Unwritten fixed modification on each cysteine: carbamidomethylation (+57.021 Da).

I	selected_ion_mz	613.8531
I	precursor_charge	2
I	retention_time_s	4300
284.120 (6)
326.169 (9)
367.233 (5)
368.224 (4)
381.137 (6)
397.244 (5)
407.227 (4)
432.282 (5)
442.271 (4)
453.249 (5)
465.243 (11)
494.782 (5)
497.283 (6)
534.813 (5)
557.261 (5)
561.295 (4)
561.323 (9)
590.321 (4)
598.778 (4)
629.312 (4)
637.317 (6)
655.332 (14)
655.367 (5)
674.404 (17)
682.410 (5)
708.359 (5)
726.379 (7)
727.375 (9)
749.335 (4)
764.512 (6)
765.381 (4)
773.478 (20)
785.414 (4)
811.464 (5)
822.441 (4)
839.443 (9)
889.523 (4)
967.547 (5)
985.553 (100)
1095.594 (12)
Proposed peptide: LQPDVLETALK (near certain)
Mods: none
Chemical formula: C55H95N13O18
Calculated mass: 1225.6918 Da
Mass error: -0.1 ppm
Backbone bonds with an ion: 5 of 10
Species: Schizosaccharomyces pombe
Stretches of unproven order: L1-Q2, P3-D4, T8-K11
Assignments: y4 (432.282), y5 (561.323), y6 (674.404), y7 (773.478), y9 (985.553), y9-18 (967.547), y10-18 (1095.594), int PDVLET (655.332)

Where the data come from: Taxon: Schizosaccharomyces pombe 927. Anti-cMyc immunoprecipitation from mitochondria (Mg2+), short SDS-PAGE migration, Coomassie staining, in-gel trypsin digestion; nanoElute C18 Aurora column 100 min gradient, timsTOF Pro PASEF DDA, m/z 100-1700. The sample: material: mitochondria; extract: anti-cMyc immunoprecipitate. enzyme=trypsin. Analysis was carried out on timsTOF Pro.